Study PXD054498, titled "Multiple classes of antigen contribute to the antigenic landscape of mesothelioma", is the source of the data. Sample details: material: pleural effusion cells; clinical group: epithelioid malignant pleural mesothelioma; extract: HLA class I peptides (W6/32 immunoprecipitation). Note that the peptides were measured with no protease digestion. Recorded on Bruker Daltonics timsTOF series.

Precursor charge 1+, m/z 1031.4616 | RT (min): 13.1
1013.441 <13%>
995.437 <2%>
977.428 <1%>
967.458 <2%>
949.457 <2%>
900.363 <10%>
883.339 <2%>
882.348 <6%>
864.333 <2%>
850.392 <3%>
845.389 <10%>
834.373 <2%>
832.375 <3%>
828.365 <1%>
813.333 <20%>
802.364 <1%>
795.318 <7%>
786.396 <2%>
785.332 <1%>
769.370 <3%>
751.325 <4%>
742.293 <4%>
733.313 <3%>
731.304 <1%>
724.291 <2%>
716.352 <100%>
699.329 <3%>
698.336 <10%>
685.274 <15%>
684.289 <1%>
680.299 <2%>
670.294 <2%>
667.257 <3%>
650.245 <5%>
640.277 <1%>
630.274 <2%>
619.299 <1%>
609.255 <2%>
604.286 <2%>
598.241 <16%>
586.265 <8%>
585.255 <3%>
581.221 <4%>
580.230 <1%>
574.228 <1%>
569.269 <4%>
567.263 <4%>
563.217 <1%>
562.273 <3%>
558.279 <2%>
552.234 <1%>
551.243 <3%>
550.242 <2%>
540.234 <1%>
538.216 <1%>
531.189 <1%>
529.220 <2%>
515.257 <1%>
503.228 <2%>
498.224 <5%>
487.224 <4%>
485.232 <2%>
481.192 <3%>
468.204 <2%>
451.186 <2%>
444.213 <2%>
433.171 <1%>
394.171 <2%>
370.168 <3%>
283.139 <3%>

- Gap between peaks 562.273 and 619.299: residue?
  The two peaks differ by 57.026; this matches glycine (G), residue mass 57.021.

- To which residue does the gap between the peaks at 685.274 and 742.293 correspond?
  Measured gap 57.019 versus residue mass 57.021: a match to glycine (G).

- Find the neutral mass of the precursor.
  Subtract 1.00728 from the m/z and multiply the result by 1: 1030.454 Da.

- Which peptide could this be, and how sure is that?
  1) GEEPGQSGASL, confident

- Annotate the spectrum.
  y8 (716.352); b9 (813.333); b6 (598.241); b7 (685.274); p-H2O (1013.441); y8-H2O (698.336); y9 (845.389); b10 (900.363); b9-H2O (795.318); b10-H2O (882.348); internal PGQSGA (498.224); b8 (742.293); b6-NH3 (581.221); b7-H2O (667.257); y8-NH3 (699.329); internal PGQ (283.139); y6 (562.273); internal PGQS (370.168); b8-H2O (724.291); b10-NH3 (883.339); b6-H2O (580.230); y7 (619.299); y9-NH3 (828.365); a9 (785.332)